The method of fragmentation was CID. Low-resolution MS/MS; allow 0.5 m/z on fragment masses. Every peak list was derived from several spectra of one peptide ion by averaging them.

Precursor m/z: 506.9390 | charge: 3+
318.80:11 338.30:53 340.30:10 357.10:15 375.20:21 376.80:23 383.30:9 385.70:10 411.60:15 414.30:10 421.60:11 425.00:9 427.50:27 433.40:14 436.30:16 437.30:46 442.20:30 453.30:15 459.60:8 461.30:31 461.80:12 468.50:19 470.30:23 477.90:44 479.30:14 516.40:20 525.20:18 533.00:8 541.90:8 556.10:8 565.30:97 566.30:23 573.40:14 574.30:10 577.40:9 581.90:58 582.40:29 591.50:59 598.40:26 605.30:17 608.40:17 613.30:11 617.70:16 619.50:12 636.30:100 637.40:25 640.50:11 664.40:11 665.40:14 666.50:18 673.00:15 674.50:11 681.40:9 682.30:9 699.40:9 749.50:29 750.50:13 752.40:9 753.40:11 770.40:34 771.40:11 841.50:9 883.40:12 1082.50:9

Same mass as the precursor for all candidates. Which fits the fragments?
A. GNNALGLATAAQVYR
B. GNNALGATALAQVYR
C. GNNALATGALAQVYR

B, peptide GNNALGATALAQVYR. Matched b and y ions: 14 for A, 19 for B and 17 for C.

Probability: 0.99
Peak identities: 338.30 y2 | 437.30 y3 | 565.30 y4 | 636.30 y5 | 749.50 y6 | 461.30 y8(2+) | 581.90 y11(2+) | 617.70 y12(2+) | 674.50 y13(2+) | 470.30 b5 | 598.40 b7 | 699.40 b8 | 770.40 b9 | 385.70 b9(2+) | 442.20 b10(2+) | 477.90 b11(2+) | 541.90 b12(2+) | 591.50 b13(2+) | 673.00 b14(2+) | 453.30 b5-NH3 | 681.40 b8-H2O | 752.40 b9-H2O | 433.40 b10-H2O(2+) | 533.00 b12-H2O(2+) | 566.30 y4 iso1 | 637.40 y5 iso1 | 750.50 y6 iso1 | 771.40 b9 iso1